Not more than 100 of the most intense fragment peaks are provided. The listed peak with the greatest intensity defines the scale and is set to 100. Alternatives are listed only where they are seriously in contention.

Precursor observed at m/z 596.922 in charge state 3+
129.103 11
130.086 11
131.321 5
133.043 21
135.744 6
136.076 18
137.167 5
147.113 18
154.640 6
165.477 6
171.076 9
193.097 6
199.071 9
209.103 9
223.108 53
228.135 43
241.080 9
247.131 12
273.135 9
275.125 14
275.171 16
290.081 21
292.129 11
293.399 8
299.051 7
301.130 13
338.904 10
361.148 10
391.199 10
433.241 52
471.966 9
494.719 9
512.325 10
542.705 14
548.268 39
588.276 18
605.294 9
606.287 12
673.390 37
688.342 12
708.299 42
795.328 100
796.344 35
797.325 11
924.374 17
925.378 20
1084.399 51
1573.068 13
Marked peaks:
m/z 147.113: y1+ +K
m/z 275.171: y3+ +GA
m/z 433.241: y5+ +GT
m/z 548.268: y6+ +D
m/z 708.299: y7+ +C[+57.0215]
m/z 795.328: y8+ +S
m/z 924.374: y9+ +E
m/z 1084.399: y10+ +C[+57.0215]
m/z 542.705: y10++
m/z 228.135: b2+ +VQ
m/z 391.199: b3+ +Y
m/z 606.287: b5+ +QS
m/z 129.103: y1-H2O+
m/z 130.086: y1-NH3+
m/z 588.276: b5-H2O+
m/z 290.081: internal C[+57.0215]E
m/z 292.129: internal QY
m/z 133.043: imm(C(cam))
m/z 136.076: imm(Y)
Proposed peptide: VQYQSVC[+57.0215]ESC[+57.0215]DGTGAK
Probability: 99%
Intensity explained: 59%; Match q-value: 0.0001; Organism: Helicobacter pylori

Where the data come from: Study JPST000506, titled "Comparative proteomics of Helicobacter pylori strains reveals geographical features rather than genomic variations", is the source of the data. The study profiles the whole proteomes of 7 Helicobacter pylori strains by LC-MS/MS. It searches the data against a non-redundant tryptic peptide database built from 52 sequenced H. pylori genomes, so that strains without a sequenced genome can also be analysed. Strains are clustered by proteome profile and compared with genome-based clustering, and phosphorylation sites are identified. Experimental condition: organism: Helicobacter pylori. Digestion: trypsin.